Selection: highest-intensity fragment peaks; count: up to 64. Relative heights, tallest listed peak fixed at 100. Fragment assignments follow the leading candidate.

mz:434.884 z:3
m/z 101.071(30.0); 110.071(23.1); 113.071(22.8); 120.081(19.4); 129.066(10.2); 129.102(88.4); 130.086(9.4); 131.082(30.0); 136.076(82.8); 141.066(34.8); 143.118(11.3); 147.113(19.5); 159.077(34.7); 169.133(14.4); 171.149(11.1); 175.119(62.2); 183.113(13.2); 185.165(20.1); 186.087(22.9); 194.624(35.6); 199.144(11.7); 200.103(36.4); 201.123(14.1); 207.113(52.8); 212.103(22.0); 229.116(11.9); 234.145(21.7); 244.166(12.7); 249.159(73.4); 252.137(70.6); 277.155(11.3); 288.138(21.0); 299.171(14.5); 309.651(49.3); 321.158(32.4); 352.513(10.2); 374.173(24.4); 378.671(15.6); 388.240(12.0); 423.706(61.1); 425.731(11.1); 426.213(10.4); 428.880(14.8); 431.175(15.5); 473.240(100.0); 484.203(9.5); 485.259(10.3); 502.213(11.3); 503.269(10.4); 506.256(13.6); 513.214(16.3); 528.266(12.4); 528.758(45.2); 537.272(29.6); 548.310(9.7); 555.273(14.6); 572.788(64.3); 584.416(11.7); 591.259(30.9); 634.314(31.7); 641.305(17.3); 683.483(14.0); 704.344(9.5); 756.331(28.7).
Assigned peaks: y1 = 175.119 | y3 = 388.240 | y3^2 = 194.624 | y4 = 503.269 | y4^2 = 252.137 | y5^2 = 309.651 | y6^2 = 374.173 | y7^2 = 423.706 | y8^2 = 473.240 | y9^2 = 537.272 | y10^2 = 572.788 | b2 = 159.077 | y4-H2O = 485.259 | y9-H2O^2 = 528.266 | y9-NH3^2 = 528.758 | b2-H2O = 141.066 | b3-H2O = 212.103 | a2 = 131.082 | precursor-H2O^3 = 428.880 | internal VV-CO = 171.149 | internal VV = 199.144 | internal AQ = 200.103 | internal VE-CO = 201.123 | internal VE = 229.116 | internal AQV = 299.171 | imm(Q) = 101.071
What it could be:
1. GTAQVVEN(+0.98)DGRR (confident, 99%)
Intensity explained: 50%; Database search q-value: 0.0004; Stretches of unproven order: G1-T2, G10-R11

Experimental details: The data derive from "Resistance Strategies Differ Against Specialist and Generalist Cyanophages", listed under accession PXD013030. Experimental condition: organism: Synechococcus; treatment: cyanophage infection. Enzyme used for proteolysis: trypsin. Which instrument and fragmentation? Q Exactive and HCD.